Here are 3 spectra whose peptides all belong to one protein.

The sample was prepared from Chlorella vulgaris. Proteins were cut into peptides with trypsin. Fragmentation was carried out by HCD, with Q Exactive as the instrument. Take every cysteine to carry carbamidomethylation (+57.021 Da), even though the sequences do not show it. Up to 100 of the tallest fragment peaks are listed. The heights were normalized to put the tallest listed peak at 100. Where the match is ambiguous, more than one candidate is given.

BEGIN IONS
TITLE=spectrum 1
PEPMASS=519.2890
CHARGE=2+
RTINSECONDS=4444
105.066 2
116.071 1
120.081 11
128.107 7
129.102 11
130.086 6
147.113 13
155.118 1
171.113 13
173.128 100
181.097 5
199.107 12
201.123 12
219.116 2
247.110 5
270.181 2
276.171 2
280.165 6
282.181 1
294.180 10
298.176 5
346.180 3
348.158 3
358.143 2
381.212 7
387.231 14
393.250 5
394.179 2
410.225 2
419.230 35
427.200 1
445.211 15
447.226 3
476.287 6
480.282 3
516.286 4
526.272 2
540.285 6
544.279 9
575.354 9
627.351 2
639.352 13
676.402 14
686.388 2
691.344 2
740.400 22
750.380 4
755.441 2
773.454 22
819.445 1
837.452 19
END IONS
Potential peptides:
#1 SIPTVM(+15.99)VFK (confident, 99%)
Peak labels: [(120.081, "F immonium"), (129.102, "y1-H2O"), (130.086, "y1-NH3"), (147.113, "y1"), (171.113, "int. PT-CO"), (173.128, "a2"), (181.097, "int. PT-H2O"), (199.107, "int. PT"), (201.123, "b2"), (219.116, "int. VM(+15.99)-CO"), (247.110, "int. VM(+15.99)"), (270.181, "a3"), (276.171, "y2-H2O"), (280.165, "b3-H2O"), (294.180, "y2"), (298.176, "b3"), (346.180, "int. VM(+15.99)V"), (348.158, "int. TVM(+15.99)"), (381.212, "b4-H2O"), (387.231, "y7-CH4SO^2+"), (393.250, "y3"), (394.179, "int. M(+15.99)VF"), (410.225, "y7-H2O^2+"), (419.230, "y7^2+"), (445.211, "int. PTVM(+15.99)"), (447.226, "int. TVM(+15.99)V"), (476.287, "y4-CH4SO"), (480.282, "b5-H2O"), (540.285, "y4"), (544.279, "int. PTVM(+15.99)V"), (575.354, "y5-CH4SO"), (639.352, "y5"), (676.402, "y6-CH4SO"), (691.344, "int. PTVM(+15.99)VF"), (740.400, "y6"), (773.454, "y7-CH4SO"), (819.445, "y7-H2O"), (837.452, "y7")]

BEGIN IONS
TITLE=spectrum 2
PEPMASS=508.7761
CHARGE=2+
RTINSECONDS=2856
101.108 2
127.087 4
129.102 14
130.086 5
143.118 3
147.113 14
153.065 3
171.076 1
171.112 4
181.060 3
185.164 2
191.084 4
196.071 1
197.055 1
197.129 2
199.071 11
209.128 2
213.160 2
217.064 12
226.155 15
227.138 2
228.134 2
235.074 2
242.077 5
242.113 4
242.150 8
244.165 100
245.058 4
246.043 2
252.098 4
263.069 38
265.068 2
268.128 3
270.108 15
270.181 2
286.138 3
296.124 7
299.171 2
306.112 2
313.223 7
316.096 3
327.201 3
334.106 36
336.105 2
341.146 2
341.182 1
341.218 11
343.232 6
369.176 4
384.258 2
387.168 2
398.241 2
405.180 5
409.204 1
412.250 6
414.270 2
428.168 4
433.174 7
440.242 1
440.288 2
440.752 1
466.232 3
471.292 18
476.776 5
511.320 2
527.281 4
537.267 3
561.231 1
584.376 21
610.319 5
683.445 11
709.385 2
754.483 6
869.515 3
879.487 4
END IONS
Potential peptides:
#1 M(+15.99)DAVIGAVPK (confident, 99%)
Peak labels: [(101.108, "K immonium"), (129.102, "y1-H2O"), (130.086, "y1-NH3"), (143.118, "int. AV-CO"), (147.113, "y1"), (171.112, "int. AV"), (185.164, "int. VI-CO"), (197.129, "int. VP"), (199.071, "b2-CH4SO"), (213.160, "int. VI"), (226.155, "y2-H2O"), (227.138, "y2-NH3"), (228.134, "int. GAV"), (235.074, "a2"), (242.150, "int. IGA"), (244.165, "y2"), (245.058, "b2-H2O"), (263.069, "b2"), (270.108, "b3-CH4SO"), (270.181, "int. VIG"), (286.138, "int. DAV"), (306.112, "a3"), (316.096, "b3-H2O"), (334.106, "b3"), (341.218, "int. AVIG"), (343.232, "y3"), (369.176, "b4-CH4SO"), (405.180, "a4"), (414.270, "y4"), (433.174, "b4"), (471.292, "y5"), (476.776, "precursor-CH4SO^2+"), (584.376, "y6"), (610.319, "b7-CH4SO"), (683.445, "y7"), (709.385, "b8-CH4SO"), (754.483, "y8"), (869.515, "y9")]

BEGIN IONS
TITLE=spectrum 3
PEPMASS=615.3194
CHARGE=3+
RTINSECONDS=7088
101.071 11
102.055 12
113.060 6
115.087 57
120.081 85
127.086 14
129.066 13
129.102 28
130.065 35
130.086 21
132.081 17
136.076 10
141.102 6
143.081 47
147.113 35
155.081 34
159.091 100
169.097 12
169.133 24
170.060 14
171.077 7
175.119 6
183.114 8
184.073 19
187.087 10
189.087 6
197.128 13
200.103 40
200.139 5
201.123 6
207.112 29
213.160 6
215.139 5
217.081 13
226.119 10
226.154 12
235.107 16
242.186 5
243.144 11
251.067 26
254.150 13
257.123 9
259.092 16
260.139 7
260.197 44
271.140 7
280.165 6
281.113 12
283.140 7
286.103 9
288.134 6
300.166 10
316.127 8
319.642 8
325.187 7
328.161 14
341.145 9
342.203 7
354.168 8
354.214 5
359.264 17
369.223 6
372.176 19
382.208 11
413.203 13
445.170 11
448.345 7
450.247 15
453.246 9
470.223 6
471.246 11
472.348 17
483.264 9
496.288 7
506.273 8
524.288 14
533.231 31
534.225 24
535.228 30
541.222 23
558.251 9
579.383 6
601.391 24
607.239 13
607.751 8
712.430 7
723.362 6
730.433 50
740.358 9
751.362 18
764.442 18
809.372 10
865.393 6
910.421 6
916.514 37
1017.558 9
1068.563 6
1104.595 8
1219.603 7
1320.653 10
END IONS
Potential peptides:
#1 AAGAGPVTDSTWEELVLK (confident, 99%)
Peak labels: [(102.055, "E immonium"), (115.087, "a2"), (129.102, "y1-H2O"), (130.086, "y1-NH3"), (143.081, "b2"), (147.113, "y1"), (159.091, "W immonium"), (200.103, "b3"), (226.119, "int. AGP"), (242.186, "y2-H2O"), (243.144, "a4"), (254.150, "int. GPV"), (257.123, "int. AGAG"), (260.197, "y2"), (271.140, "b4"), (283.140, "int. GAGP"), (300.166, "a5"), (325.187, "int. AGPV"), (328.161, "b5"), (342.203, "int. ELV"), (354.168, "int. EEL-H2O"), (359.264, "y3"), (372.176, "int. EEL"), (413.203, "int. PVTD"), (445.170, "int. WEE"), (450.247, "y7-NH3^2+"), (471.246, "int. EELV"), (472.348, "y4"), (506.273, "b7-H2O"), (558.251, "int. WEEL"), (601.391, "y5"), (712.430, "y6-H2O"), (730.433, "y6"), (740.358, "b9"), (809.372, "b10-H2O"), (910.421, "b11-H2O"), (916.514, "y7"), (1017.558, "y8"), (1104.595, "y9"), (1320.653, "y11")]

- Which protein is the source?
  Thioredoxin domain-containing protein (D9Q98_004312, A0A9D4TS18).

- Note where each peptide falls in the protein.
  AAGAGPVTDSTWEELVLK (57-74), SIPTVMVFK (130-138), MDAVIGAVPK (143-152).

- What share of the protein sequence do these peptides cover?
  Coverage 23% (37/164 residues).